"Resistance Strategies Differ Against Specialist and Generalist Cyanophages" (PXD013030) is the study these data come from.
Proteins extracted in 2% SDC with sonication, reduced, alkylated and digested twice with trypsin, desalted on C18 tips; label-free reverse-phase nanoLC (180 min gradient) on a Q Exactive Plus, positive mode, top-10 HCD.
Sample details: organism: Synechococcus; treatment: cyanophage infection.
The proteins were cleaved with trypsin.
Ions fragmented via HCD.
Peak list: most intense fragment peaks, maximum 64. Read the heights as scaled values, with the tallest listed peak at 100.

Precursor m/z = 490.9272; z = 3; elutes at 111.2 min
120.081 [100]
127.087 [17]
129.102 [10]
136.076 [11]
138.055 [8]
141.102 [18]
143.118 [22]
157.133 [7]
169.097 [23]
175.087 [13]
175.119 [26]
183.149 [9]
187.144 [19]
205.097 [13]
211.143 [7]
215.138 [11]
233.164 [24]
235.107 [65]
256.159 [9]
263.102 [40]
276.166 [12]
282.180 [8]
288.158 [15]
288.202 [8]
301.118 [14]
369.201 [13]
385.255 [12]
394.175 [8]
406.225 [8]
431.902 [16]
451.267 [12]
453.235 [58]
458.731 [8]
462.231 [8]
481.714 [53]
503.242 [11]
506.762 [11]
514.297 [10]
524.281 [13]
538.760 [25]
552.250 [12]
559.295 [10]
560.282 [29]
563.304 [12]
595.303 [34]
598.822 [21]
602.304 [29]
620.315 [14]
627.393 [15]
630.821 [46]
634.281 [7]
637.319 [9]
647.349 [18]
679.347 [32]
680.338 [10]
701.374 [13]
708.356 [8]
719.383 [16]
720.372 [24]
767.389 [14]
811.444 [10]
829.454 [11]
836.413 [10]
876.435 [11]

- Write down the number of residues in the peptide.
  Residue count: 13.

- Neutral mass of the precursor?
  M = (m/z − 1.00728) × 3 = 1469.760 Da.

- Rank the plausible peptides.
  {"IPALASVEDM(+15.99)RPR": "firm, 99%"}

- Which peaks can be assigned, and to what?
  y1 (175.12), a2 (183.15), b2 (211.14), y4-CH4SO++ (256.16), b3 (282.18), y4++ (288.16), y12+++ (453.24), y8++ (503.24), y9-CH4SO++ (506.76), y9++ (538.76), y10-CH4SO++ (563.30), y10++ (595.30), y11-CH4SO++ (598.82), y11++ (630.82), y12-CH4SO++ (647.35), y12++ (679.35)